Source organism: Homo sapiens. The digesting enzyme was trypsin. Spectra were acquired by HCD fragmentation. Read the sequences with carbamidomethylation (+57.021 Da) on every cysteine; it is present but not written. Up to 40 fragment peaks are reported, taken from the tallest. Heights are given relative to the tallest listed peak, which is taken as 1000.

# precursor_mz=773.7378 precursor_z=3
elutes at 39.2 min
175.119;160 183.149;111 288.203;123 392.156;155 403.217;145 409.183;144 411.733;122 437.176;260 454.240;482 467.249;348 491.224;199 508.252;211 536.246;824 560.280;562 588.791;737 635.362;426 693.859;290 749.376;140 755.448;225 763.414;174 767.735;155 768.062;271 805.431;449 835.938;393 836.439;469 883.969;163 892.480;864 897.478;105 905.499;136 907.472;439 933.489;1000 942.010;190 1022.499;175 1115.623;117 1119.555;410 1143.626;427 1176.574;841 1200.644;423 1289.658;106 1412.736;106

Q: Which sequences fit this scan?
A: [-17.0265]-QPNNVIRQPLGPDGSQGFKQR (0.99)

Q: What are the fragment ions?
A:
y1 175.119
b7++ 403.217
a4 409.183
b4 437.176
y8++ 454.240
b8++ 467.249
a5 508.252
b5 536.246
y10++ 560.280
y11++ 588.791
y5 635.362
y13++ 693.859
y14-NH3++ 749.376
y6 763.414
parent-H2O+++ 767.735
parent-NH3+++ 768.062
b7 805.431
y15++ 835.938
y15++ 13C 836.439
y16-NH3++ 883.969
y16++ 892.480
a8 905.499
y8 907.472
b8 933.489
y17++ 942.010
y9 1022.499
a10 1115.623
y10 1119.555
b10 1143.626
y11 1176.574
b11 1200.644
y12 1289.658
b13 1412.736

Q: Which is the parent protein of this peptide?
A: SUZ RNA-binding domain-containing (SZRD1, Q7Z422), residues 131 to 151.

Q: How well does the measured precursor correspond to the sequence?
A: The calculated m/z equals 773.7366; accordingly, the error equals +1.5 ppm.